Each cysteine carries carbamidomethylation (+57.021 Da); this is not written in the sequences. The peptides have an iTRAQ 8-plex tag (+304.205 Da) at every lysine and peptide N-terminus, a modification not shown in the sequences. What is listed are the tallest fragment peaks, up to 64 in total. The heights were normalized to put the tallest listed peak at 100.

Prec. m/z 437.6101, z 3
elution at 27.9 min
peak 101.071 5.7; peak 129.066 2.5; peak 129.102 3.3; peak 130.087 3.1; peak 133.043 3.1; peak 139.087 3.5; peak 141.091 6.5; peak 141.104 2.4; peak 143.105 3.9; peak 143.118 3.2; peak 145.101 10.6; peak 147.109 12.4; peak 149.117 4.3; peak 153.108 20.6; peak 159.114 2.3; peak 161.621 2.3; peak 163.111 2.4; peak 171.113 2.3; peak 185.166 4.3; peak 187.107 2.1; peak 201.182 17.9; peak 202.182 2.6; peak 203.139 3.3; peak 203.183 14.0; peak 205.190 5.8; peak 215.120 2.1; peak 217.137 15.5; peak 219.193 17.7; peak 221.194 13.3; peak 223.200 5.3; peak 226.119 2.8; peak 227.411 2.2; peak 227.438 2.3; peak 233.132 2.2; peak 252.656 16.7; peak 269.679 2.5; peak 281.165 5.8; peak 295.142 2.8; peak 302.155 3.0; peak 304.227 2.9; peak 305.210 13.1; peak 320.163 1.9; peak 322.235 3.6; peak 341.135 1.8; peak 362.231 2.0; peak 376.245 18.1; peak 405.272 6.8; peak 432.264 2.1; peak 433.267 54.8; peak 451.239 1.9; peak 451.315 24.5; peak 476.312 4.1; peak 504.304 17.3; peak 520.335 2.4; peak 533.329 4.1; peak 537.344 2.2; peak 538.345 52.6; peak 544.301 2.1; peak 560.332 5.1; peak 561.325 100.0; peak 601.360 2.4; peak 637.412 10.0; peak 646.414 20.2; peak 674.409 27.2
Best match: QAGLVSK
How sure: 99%
Not ruled out: none close
Modifications: only the fixed ones
Elemental formula: C44[13C]14H103N15[15N]2O16
Theoretical neutral mass: 1309.8179 Da
Error: -7.2 ppm
Matched intensity: 58%
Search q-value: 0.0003
Residues the ladder does not order: none
Fragment ions:
peak 101.071 5.7 "imm(Q)"; peak 129.066 2.5 "int AG"; peak 129.102 3.3 "n/a"; peak 130.087 3.1 "n/a"; peak 133.043 3.1 "n/a"; peak 139.087 3.5 "n/a"; peak 141.091 6.5 "n/a"; peak 141.104 2.4 "n/a"; peak 143.105 3.9 "n/a"; peak 143.118 3.2 "int GL-28"; peak 145.101 10.6 "n/a"; peak 147.109 12.4 "n/a"; peak 149.117 4.3 "n/a"; peak 153.108 20.6 "n/a"; peak 159.114 2.3 "n/a"; peak 161.621 2.3 "n/a"; peak 163.111 2.4 "n/a"; peak 171.113 2.3 "int GL"; peak 185.166 4.3 "n/a"; peak 187.107 2.1 "int VS"; peak 201.182 17.9 "n/a"; peak 202.182 2.6 "n/a"; peak 203.139 3.3 "n/a"; peak 203.183 14.0 "n/a"; peak 205.190 5.8 "n/a"; peak 215.120 2.1 "n/a"; peak 217.137 15.5 "n/a"; peak 219.193 17.7 "n/a"; peak 221.194 13.3 "n/a"; peak 223.200 5.3 "n/a"; peak 226.119 2.8 "n/a"; peak 227.411 2.2 "n/a"; peak 227.438 2.3 "n/a"; peak 233.132 2.2 "n/a"; peak 252.656 16.7 "n/a"; peak 269.679 2.5 "y2^2"; peak 281.165 5.8 "n/a"; peak 295.142 2.8 "n/a"; peak 302.155 3.0 "n/a"; peak 304.227 2.9 "n/a"; peak 305.210 13.1 "tag ion"; peak 320.163 1.9 "n/a"; peak 322.235 3.6 "n/a"; peak 341.135 1.8 "n/a"; peak 362.231 2.0 "n/a"; peak 376.245 18.1 "n/a"; peak 405.272 6.8 "a1"; peak 432.264 2.1 "n/a"; peak 433.267 54.8 "b1"; peak 451.239 1.9 "n/a"; peak 451.315 24.5 "y1"; peak 476.312 4.1 "a2"; peak 504.304 17.3 "b2"; peak 520.335 2.4 "y2-18"; peak 533.329 4.1 "a3"; peak 537.344 2.2 "n/a"; peak 538.345 52.6 "y2"; peak 544.301 2.1 "b3-17"; peak 560.332 5.1 "n/a"; peak 561.325 100.0 "b3"; peak 601.360 2.4 "n/a"; peak 637.412 10.0 "y3"; peak 646.414 20.2 "a4"; peak 674.409 27.2 "b4"

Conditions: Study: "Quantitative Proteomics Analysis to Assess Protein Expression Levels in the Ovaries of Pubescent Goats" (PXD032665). The analysed material came from Capra hircus. Protease for the digest: trypsin. Tandem mass spectra were obtained on Q Exactive HF.